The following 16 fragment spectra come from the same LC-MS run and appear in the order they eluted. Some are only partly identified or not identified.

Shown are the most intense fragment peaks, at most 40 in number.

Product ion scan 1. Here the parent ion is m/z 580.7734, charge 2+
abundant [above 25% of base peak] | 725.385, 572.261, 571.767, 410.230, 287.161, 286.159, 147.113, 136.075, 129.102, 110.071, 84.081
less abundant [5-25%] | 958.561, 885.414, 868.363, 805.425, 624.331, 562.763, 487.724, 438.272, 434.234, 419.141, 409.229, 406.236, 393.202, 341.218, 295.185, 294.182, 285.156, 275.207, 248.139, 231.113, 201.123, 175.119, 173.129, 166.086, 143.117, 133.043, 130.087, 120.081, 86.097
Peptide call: QFC[+57.0215]TGEYKK (confidence 0.95)
Explained peaks: {"84.081": "K-NH3 immonium", "120.081": "F immonium", "129.102": "y1-H2O", "130.087": "y1-NH3", "133.043": "C(cam) immonium", "136.075": "Y immonium", "147.113": "y1", "248.139": "a2", "275.207": "y2", "419.141": "b3-NH3", "438.272": "y3", "571.767": "parent-H2O^2", "572.261": "parent-NH3^2", "624.331": "y5", "725.385": "y6", "885.414": "y7"}

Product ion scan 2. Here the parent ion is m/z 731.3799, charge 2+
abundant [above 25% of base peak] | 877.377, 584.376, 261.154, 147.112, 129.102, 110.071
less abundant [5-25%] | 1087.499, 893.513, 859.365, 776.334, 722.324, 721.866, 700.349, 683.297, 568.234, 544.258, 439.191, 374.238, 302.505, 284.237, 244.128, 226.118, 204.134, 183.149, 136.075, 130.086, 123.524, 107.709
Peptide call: none found

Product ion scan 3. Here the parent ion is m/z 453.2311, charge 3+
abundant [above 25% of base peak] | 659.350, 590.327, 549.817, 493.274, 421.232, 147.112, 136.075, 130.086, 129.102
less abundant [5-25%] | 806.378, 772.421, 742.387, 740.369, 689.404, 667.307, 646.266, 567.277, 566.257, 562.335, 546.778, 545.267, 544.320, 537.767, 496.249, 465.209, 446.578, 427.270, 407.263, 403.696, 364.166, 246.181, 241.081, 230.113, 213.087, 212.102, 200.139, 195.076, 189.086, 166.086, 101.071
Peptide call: unassigned

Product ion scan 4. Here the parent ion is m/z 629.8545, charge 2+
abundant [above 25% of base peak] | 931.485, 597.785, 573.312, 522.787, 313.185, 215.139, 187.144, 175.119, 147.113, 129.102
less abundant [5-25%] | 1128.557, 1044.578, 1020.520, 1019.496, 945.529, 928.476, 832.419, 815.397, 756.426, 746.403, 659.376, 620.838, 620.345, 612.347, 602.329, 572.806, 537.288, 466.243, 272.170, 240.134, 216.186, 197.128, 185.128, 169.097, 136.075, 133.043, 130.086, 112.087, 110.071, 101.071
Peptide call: ITIGQSPTEKGK (confidence 0.95)
Explained peaks: {"101.071": "Q immonium", "129.102": "y1-H2O", "130.086": "y1-NH3", "147.113": "y1", "187.144": "a2", "197.128": "b2-H2O", "215.139": "b2", "466.243": "y9^2", "522.787": "y10^2", "573.312": "y11^2", "659.376": "y6", "746.403": "y7", "931.485": "y9", "1044.578": "y10"}

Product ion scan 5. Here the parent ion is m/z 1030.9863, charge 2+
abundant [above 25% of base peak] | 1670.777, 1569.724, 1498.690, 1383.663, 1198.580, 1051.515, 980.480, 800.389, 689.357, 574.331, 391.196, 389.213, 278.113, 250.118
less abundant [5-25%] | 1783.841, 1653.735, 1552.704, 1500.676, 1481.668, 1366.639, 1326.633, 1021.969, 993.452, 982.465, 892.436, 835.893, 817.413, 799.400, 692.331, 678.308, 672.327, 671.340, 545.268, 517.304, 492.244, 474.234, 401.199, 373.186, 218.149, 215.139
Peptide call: none found

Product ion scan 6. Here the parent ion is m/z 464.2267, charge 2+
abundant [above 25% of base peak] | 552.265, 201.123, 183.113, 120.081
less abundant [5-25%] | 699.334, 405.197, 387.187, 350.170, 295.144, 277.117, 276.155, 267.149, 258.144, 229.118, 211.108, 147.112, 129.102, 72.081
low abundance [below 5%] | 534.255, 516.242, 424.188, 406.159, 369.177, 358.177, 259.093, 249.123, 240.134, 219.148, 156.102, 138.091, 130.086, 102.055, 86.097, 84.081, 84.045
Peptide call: no confident match

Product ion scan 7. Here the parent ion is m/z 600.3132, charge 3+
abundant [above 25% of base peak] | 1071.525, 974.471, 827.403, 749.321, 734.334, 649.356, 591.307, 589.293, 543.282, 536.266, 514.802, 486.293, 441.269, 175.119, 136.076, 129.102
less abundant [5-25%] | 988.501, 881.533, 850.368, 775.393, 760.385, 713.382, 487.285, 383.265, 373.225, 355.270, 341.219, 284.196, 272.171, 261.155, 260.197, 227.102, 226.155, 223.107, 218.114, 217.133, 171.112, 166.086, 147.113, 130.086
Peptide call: unassigned
Some peaks fit a peptide that may have been co-isolated: KPFGASFGFGGK [z=2] - y1 147.113, b2 226.155, y3 261.155, b3 373.225, y9 827.403, y10 974.471, y11 1071.525

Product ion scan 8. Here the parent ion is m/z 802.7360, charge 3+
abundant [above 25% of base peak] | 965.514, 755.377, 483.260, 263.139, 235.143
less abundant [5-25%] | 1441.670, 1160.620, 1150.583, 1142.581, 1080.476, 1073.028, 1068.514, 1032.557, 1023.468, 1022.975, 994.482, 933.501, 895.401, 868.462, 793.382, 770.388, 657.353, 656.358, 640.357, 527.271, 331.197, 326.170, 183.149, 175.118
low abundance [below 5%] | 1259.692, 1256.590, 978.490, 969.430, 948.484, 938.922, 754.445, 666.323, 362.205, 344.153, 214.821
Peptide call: no peptide assigned

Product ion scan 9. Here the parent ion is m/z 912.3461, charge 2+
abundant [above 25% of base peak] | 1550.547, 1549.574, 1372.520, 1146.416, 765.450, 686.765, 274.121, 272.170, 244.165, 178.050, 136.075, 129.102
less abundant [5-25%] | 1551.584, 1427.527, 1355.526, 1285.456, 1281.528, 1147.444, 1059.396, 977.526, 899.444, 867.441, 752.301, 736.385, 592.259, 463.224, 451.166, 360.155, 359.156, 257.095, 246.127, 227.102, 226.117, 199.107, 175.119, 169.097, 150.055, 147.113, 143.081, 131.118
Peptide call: not identified

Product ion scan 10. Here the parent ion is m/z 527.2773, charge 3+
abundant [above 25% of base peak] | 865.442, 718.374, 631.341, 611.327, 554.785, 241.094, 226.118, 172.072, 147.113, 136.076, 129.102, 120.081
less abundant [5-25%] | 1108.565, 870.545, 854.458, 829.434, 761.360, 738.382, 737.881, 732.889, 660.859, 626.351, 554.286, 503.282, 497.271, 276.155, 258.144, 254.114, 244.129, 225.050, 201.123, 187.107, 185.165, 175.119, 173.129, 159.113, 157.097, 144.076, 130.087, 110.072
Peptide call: none found
Some peaks fit a peptide that may have been co-isolated: NGSVLDKFSGANIEK [z=3] - y1 147.113, b2 172.072, y2 276.155, y4 503.282, y6 631.341, y7 718.374, y8 865.442, y10 1108.565

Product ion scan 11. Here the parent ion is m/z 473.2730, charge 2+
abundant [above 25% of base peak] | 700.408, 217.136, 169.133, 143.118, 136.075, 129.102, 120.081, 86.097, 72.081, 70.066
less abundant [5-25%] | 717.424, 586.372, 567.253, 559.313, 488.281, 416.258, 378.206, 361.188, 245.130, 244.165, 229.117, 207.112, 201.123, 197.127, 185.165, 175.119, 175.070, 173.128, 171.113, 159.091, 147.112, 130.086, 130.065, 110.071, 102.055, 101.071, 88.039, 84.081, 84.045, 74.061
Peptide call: VENVFLPK (confidence 0.35)
Explained peaks: {"70.066": "P immonium", "72.081": "V immonium", "84.045": "E-H2O immonium", "84.081": "K-NH3 immonium", "86.097": "L/I immonium", "102.055": "E immonium", "120.081": "F immonium", "129.102": "y1-H2O", "130.086": "y1-NH3", "147.112": "y1", "201.123": "a2", "229.117": "b2", "244.165": "y2", "361.188": "internal-NVF", "586.372": "y5-NH3", "700.408": "y6-NH3", "717.424": "y6"}

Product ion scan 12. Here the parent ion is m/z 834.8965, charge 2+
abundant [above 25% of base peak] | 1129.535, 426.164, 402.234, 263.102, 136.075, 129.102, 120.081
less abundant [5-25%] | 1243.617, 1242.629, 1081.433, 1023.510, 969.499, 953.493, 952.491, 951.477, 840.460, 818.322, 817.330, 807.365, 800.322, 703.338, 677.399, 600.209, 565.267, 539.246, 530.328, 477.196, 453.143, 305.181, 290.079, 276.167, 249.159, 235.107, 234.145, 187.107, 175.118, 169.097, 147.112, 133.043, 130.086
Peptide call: not identified
Some peaks fit a peptide that may have been co-isolated: FDYLC[+57.0215]EYFKPASK [z=2] - y1 147.112, y2 234.145, b2 263.102, y3 305.181, y4 402.234, b3 426.164, y5 530.328, b4 539.246, y6 677.399, y7 840.460, y8 969.499, y9 1129.535

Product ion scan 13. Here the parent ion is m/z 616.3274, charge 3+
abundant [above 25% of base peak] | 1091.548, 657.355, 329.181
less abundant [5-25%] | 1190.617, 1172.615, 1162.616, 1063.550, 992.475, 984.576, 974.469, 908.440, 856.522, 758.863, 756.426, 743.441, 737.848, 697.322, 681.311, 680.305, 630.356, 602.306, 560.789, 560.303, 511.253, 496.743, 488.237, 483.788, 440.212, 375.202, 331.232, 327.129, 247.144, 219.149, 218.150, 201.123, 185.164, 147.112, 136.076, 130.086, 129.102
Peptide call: AAVAALC[+57.0215]VVPSSAM[+15.9949]ISQR (confidence 0.50) or KRYVATEFTGESFLAK (confidence 0.20)
Different peptides fit this precursor.
Explained peaks, taking the likeliest candidate: {"488.237": "y9-NH3^2", "496.743": "y9^2", "974.469": "y9-H2O", "992.475": "y9", "1091.548": "y10", "1172.615": "y11-H2O", "1190.617": "y11"}
Another precursor seems to contribute: VFQLLNQAGIK [z=2] - y1 147.112, b2 247.144, b3 375.202, y6 630.356, y7 743.441, y8 856.522

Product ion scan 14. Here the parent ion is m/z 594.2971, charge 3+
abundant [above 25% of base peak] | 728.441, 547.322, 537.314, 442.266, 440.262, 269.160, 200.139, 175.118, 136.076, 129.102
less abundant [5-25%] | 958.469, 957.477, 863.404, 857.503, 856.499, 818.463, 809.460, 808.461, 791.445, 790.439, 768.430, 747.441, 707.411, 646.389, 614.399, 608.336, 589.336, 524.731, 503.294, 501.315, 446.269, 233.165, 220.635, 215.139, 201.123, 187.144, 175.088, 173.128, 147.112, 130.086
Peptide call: not identified

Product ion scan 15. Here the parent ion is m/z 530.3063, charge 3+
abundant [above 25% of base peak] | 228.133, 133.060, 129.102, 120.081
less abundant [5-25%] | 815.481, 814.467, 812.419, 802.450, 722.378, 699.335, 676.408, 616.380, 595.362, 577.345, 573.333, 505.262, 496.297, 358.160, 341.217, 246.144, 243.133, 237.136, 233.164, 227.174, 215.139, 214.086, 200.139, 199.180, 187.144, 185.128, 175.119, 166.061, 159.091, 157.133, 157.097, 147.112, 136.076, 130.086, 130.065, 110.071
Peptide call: ITTIRAVNKSVDSGK (confidence 0.60)
Explained peaks: {"129.102": "y1-H2O", "130.086": "y1-NH3", "147.112": "y1", "187.144": "a2", "215.139": "b2", "505.262": "y5"}

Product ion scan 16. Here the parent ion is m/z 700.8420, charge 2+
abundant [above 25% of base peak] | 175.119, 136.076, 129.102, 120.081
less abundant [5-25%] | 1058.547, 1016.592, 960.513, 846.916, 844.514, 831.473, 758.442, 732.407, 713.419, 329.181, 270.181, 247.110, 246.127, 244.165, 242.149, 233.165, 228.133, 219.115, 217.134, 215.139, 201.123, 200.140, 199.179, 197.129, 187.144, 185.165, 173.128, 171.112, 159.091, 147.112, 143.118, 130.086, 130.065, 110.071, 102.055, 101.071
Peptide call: not identified

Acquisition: Sample: Nasonia vitripennis. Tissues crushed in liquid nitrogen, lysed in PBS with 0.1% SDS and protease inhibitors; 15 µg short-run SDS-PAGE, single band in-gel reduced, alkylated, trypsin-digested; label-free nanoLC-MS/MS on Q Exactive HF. Digestion protease: trypsin. What were the spectra measured on? Q Exactive HF.